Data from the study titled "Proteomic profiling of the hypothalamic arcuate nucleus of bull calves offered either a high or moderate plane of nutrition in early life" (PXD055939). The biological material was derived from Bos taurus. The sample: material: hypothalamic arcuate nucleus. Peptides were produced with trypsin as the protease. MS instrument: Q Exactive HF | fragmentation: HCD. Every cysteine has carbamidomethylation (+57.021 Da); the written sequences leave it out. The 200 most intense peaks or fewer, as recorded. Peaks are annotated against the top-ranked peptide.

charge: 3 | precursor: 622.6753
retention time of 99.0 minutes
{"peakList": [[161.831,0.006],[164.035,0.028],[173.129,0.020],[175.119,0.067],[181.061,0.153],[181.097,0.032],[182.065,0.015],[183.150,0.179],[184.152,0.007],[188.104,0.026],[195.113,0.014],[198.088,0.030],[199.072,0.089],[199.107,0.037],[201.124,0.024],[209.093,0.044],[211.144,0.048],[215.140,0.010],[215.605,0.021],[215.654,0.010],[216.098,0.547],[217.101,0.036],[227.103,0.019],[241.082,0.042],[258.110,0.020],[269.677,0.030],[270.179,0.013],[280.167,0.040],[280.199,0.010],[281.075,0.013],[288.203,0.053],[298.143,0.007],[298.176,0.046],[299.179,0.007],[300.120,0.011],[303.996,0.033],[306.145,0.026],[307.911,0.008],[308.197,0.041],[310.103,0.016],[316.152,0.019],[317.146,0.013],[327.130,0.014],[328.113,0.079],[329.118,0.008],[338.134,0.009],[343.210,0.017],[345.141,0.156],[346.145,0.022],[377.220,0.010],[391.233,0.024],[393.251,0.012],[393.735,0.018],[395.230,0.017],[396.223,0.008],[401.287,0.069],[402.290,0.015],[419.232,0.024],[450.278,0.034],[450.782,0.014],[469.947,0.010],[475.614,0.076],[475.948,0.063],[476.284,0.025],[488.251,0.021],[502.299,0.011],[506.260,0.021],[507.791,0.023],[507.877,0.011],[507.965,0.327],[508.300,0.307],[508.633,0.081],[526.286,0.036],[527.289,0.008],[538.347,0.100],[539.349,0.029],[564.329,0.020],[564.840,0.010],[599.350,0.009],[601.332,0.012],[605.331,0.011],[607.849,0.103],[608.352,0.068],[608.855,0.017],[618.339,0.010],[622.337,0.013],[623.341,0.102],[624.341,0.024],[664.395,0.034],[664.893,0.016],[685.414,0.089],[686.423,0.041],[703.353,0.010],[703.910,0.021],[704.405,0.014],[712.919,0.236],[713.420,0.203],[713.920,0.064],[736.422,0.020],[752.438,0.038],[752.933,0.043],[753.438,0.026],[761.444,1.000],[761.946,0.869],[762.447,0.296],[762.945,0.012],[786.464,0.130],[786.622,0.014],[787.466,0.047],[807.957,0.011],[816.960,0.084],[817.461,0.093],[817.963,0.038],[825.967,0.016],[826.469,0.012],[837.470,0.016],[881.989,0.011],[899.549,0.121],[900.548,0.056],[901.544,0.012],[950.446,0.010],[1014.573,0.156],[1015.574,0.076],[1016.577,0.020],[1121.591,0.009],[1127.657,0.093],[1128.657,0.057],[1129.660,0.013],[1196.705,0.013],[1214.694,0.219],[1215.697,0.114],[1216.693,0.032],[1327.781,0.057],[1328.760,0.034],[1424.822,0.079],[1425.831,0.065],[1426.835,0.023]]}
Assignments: [(175.119, "y1"), (288.203, "y2"), (401.287, "y3"), (538.347, "y4"), (269.677, "y4^2"), (685.414, "y5"), (343.210, "y5^2"), (786.464, "y6"), (393.735, "y6^2"), (899.549, "y7"), (450.278, "y7^2"), (1014.573, "y8"), (507.791, "y8^2"), (1127.657, "y9"), (564.329, "y9^2"), (1214.694, "y10"), (607.849, "y10^2"), (1327.781, "y11"), (664.395, "y11^2"), (1424.822, "y12"), (712.919, "y12^2"), (761.444, "y13^2"), (507.965, "y13^3"), (825.967, "y14^2"), (216.098, "b2"), (345.141, "b3"), (703.910, "y12-18^2"), (752.438, "y13-18^2"), (752.933, "y13-17^2"), (816.960, "y14-18^2"), (198.088, "b2-18"), (199.072, "b2-17"), (327.130, "b3-18"), (328.113, "b3-17"), (950.446, "b9-17"), (188.104, "a2"), (317.146, "a3"), (173.129, "internal IS-28"), (183.150, "internal PI-28"), (195.113, "internal PP"), (199.107, "internal EP-28"), (201.124, "internal IS"), (209.093, "internal EP-18"), (211.144, "internal PI"), (215.140, "internal LT"), (227.103, "internal EP"), (258.110, "internal QE"), (280.167, "internal PIS-18"), (298.176, "internal PIS"), (308.197, "internal PPI"), (316.152, "internal SLD"), (395.230, "internal PPIS"), (526.286, "internal PISLD"), (623.341, "internal PPISLD"), (184.152, "internal PI-28+i"), (217.101, "b2+i"), (270.179, "y4^2+i"), (299.179, "internal PIS+i"), (329.118, "b3-17+i"), (346.145, "b3+i"), (402.290, "y3+i"), (450.782, "y7^2+i"), (508.300, "y13^3+i"), (508.633, "y13^3+2i"), (527.289, "internal PISLD+i"), (539.349, "y4+i"), (608.352, "y10^2+i"), (608.855, "y10^2+2i"), (624.341, "internal PPISLD+i"), (664.893, "y11^2+i"), (686.423, "y5+i"), (704.405, "y12-18^2+i"), (713.420, "y12^2+i"), (713.920, "y12^2+2i"), (753.438, "y13-17^2+i"), (761.946, "y13^2+i"), (762.447, "y13^2+2i"), (762.945, "y13^2+3i"), (787.466, "y6+i"), (817.461, "y14-18^2+i"), (817.963, "y14-18^2+2i"), (826.469, "y14^2+i"), (900.548, "y7+i"), (901.544, "y7+2i"), (1015.574, "y8+i"), (1016.577, "y8+2i"), (1128.657, "y9+i"), (1129.660, "y9+2i"), (1215.697, "y10+i"), (1216.693, "y10+2i"), (1425.831, "y12+i"), (1426.835, "y12+2i")]
Candidate: SQEPPISLDLTFHLLR 99%
Mods: none
Chemical formula: C85H136N22O25
Precursor mass error: -0.3 ppm
Intensity explained: 89%
Bonds covered: 14 of 15
From protein: Corticoliberin (CRH, Q95MI6)
Taxon: Bos taurus
Precursor neutral mass: 1865.004 Da